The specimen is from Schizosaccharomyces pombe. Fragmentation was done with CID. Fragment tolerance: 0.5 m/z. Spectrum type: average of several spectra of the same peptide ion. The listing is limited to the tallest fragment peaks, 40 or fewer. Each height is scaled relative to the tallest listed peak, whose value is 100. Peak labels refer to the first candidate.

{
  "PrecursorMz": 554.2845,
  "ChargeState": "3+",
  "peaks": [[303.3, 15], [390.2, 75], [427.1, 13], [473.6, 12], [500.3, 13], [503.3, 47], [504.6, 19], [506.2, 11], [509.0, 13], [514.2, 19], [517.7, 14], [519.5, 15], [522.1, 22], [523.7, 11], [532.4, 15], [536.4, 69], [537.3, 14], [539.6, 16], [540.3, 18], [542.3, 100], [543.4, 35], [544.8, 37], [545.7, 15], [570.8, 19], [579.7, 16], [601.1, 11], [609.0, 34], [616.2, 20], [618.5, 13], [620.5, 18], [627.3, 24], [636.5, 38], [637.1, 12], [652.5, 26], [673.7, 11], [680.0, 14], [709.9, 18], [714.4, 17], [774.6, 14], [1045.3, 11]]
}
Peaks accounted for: 303.3 -> y2 +QR, 390.2 -> y3 +S, 503.3 -> y4 +L, 616.2 -> y5 +L, 774.6 -> y7 +SA, 609.0 -> y11++, 652.5 -> y12++ +S, 709.9 -> y13++ +D, 1045.3 -> b10, 523.7 -> b10++, 579.7 -> b11++ +L, 636.5 -> b12++ +L, 680.0 -> b13++ +S, 427.1 -> b4-H2O, 540.3 -> b5-H2O, 514.2 -> b10-H2O++, 570.8 -> b11-H2O++, 627.3 -> b12-H2O++
Likeliest peptide: EIDSLDDVSALLSQR [high]
Elemental formula: C69H117N19O28
Calculated monoisotopic mass: 1659.8315 Da
Matched intensity: 46%
Source protein: Uncharacterized nucleolar protein C630.06c (SPAC630.06c, Q9UUH6)
Protein positions: 19-33
Taxon: Schizosaccharomyces pombe
Order not shown by the fragments: E1-I2, L5-V8, S9-A10, Q14-R15